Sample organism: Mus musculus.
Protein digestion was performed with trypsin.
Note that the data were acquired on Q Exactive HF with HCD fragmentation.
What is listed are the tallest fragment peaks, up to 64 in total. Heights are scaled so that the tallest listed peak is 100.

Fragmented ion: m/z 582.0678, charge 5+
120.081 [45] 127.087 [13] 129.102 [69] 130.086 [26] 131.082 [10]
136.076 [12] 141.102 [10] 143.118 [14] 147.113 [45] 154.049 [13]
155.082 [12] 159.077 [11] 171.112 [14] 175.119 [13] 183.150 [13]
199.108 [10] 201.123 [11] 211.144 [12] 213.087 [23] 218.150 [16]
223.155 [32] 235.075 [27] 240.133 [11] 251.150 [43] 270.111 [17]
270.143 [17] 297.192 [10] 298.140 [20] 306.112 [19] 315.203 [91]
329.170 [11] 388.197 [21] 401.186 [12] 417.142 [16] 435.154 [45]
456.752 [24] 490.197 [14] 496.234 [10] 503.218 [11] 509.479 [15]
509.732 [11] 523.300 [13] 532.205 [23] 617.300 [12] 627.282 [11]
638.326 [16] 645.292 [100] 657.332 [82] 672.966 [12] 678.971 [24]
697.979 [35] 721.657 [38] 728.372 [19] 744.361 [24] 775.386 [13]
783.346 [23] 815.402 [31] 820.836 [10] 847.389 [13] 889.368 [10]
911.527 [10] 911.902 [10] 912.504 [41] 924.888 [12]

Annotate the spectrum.
* 127.087 = int. GP-CO
* 129.102 = y1-H2O
* 130.086 = y1-NH3
* 131.082 = int. SA-CO
* 143.118 = int. VA-CO
* 147.113 = y1
* 155.082 = int. GP
* 159.077 = int. SA
* 171.112 = int. VA
* 183.150 = int. PL-CO
* 201.123 = y2-NH3
* 211.144 = int. PL
* 213.087 = int. PD
* 218.150 = y2
* 235.075 = b2
* 270.111 = int. GPD
* 297.192 = y3-H2O
* 298.140 = int. AEP
* 306.112 = b3
* 315.203 = y3
* 388.197 = y7(2+)
* 417.142 = b4-H2O
* 435.154 = b4
* 496.234 = y9(2+)
* 523.300 = y5
* 532.205 = b5
* 617.300 = a6
* 627.282 = b6-H2O
* 638.326 = y6
* 645.292 = b6
* 678.971 = y19(3+)
* 697.979 = y20(3+)
* 721.657 = y21(3+)
* 744.361 = b7
* 775.386 = y7
* 783.346 = y15(2+)
* 815.402 = b8
* 847.389 = y16(2+)

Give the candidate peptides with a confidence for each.
SM[Oxidation]AEPLVAGPDEKGETSAESEHDAHPAK (prob. 99%)

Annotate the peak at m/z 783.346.
Ion y15(2+) is the peak at m/z 783.346: the last 15 residues (GETSAESEHDAHPAK), charge 2+.

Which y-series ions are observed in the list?
y1, y2, y3, y5, y6, y7, y9, y15, y16, y19, y20 and y21.

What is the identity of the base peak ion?
The peak at m/z 645.292 comes from b6, that is, the first 6 residues (SMAEPL), charge 1+.

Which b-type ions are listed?
b2, b3, b4, b5, b6, b7 and b8.